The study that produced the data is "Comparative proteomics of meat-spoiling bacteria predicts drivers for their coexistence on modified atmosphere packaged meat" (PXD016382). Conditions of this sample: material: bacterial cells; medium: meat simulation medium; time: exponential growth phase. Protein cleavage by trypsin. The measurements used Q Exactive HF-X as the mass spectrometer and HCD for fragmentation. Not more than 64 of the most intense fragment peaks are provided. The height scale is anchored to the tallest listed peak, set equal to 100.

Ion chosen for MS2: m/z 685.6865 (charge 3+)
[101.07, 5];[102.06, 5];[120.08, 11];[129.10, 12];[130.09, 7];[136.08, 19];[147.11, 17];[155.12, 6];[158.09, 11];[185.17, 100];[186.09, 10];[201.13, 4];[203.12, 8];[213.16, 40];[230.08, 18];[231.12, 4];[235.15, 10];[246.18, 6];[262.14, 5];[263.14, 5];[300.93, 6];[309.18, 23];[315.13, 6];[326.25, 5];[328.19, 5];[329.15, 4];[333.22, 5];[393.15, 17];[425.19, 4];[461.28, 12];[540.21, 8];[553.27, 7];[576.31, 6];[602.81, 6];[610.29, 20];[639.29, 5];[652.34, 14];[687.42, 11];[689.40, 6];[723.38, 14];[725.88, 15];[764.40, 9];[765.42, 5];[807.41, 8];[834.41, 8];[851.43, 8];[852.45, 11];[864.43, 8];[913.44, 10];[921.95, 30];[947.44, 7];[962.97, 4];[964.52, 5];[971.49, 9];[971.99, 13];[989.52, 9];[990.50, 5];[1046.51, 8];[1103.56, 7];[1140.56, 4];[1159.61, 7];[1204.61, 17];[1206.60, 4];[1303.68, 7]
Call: IVDNYFVTNHYLDQSVK (firm, 99%)
Formula: C94H139N23O29; Mass error: +13.0 ppm; Bond coverage: 16 of 16; Order not shown by the fragments: none
Explained peaks: imm. Q 101.07, imm. F 120.08, y1-H2O 129.10, y1-NH3 130.09, imm. Y 136.08, y1 147.11, a2 185.17, internal-VT 201.13, b2 213.16, internal-DN 230.08, y2 246.18, b3 328.19, internal-VDN 329.15, y3 333.22, internal-DNY 393.15, internal-NYF 425.19, y4 461.28, internal-DNYF 540.21, y5 576.31, y10^2 602.81, y11^2 652.34, y6 689.40, y12^2 725.88, y13^2 807.41, b7-NH3 834.41, b7 851.43, y7 852.45, y14^2 864.43, y15-NH3^2 913.44, y15^2 921.95, y16-NH3^2 962.97, y16^2 971.49, y16^2+i 971.99, y8 989.52, y9 1103.56, y10 1204.61, y11 1303.68